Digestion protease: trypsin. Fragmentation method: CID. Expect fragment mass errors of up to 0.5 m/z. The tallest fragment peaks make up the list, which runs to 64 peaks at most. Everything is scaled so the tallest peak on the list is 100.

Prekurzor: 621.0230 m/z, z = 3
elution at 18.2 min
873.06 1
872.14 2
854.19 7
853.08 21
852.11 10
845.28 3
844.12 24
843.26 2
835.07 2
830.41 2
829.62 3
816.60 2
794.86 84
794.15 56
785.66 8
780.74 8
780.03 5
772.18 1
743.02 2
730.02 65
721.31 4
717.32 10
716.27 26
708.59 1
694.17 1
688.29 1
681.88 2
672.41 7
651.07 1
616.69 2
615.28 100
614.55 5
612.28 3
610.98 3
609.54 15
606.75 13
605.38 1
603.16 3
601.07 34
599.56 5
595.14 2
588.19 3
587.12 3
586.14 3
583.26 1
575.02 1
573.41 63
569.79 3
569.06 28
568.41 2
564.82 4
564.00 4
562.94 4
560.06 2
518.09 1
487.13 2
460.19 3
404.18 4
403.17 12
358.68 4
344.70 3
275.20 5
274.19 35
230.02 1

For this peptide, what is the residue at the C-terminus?
Arginine, written R.

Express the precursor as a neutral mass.
1860.047 Da, which is the difference m/z − 1.00728 multiplied by 3.

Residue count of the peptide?
Residues: 12.

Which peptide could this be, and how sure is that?
1. [TMT6plex]-K[TMT6plex]EPSTVSRDEVR (prob. 98%)

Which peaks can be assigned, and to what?
274.19 is y2, 403.17 is y3, 573.41 is y10^2, 716.27 is b2, 672.41 is b8^2, 730.02 is b9^2, 794.86 is b10^2, 844.12 is b11^2, 615.28 is prec-H2O^3, 404.18 is y3+i, 717.32 is b2+i

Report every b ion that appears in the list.
b2, b8, b9, b10 and b11.